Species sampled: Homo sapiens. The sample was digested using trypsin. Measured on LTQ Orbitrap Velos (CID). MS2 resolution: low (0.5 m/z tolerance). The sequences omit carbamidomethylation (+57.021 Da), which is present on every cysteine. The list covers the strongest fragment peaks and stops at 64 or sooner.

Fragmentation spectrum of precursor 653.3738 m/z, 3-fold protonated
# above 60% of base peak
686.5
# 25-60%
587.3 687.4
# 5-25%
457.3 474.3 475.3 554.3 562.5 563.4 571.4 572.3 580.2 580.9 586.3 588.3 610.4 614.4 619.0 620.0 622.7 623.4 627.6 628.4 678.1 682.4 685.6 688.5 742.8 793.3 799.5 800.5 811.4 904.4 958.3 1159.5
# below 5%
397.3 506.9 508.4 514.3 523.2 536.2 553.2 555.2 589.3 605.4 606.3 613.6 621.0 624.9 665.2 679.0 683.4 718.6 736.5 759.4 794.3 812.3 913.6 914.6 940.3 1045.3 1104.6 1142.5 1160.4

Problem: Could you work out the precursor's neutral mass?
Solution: Multiplying (m/z − 1.00728) by 3 gives a neutral mass of 1957.100 Da.

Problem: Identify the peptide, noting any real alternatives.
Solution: EDR(+6.02)FQEFSNIVIPLIK(+4.03), 99%

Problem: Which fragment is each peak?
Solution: y4 (474.3), b8(2+) (523.2), b4-18 (536.2), b4 (554.3), b9-18(2+) (571.4), b9(2+) (580.2), y5 (587.3), b5 (682.4), b5 isotope (683.4), y6 (686.5), y6 isotope (687.4), b12(2+) (742.8), b6-18 (793.3), y7 (799.5), y7 isotope (800.5), b6 (811.4), b6 isotope (812.3), b15(2+) (904.4), y8 (913.6), b8 (1045.3), b9-17 (1142.5), b9 (1159.5), b9 isotope (1160.4)